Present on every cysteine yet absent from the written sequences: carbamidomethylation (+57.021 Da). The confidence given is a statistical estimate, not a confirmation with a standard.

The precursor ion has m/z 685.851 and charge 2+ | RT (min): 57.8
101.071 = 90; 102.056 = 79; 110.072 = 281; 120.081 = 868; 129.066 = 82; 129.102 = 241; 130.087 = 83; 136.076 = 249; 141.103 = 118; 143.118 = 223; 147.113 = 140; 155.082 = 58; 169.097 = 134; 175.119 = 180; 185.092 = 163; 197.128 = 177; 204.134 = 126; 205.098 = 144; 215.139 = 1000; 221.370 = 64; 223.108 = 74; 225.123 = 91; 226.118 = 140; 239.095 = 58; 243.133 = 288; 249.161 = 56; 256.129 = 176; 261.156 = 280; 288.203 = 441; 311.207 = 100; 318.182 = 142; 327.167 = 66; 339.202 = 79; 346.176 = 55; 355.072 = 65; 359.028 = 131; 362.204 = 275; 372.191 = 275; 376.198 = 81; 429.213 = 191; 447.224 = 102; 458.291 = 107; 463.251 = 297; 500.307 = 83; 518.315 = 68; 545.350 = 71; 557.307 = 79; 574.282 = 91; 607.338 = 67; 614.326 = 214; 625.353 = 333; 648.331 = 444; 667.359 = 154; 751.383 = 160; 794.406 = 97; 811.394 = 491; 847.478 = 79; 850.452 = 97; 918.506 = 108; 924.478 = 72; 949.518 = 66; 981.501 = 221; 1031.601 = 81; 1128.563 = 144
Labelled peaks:
y2 +KG 204.134
y3 +G 261.156
y4 +T 362.204
y5 +T 463.251
y7 +GQ 648.331
y8 +Y 811.394
y9 +L 924.478
y10 +G 981.501
y11 +F 1128.563
b2 +EI 243.133
b4 +FG 447.224
y6-NH3 574.282
b2-H2O 225.123
b3-H2O 372.191
b4-H2O 429.213
a1 102.056
a2 215.139
int(FG) 205.098
int(IFG) 318.182
imm(Q) 101.071
imm(F) 120.081
imm(Y) 136.076
Leading candidate: EIFGLYGQTTGKG
Conf.: 99%
Monoisotopic mass: 1369.6878 Da; From protein: Small COPII coat GTPase SAR1A (SAR1A, Q9NR31); Protein positions: 149-161; Taxon: Homo sapiens; Neutral mass: 1369.687 Da; Order not shown by the fragments: E1-I2, G7-Q8, K12-G13

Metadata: The biological source of the sample is Homo sapiens. The sample: material: liver tissue; method: LC-MS/MS, Q Exactive HF. Fragmentation used: HCD.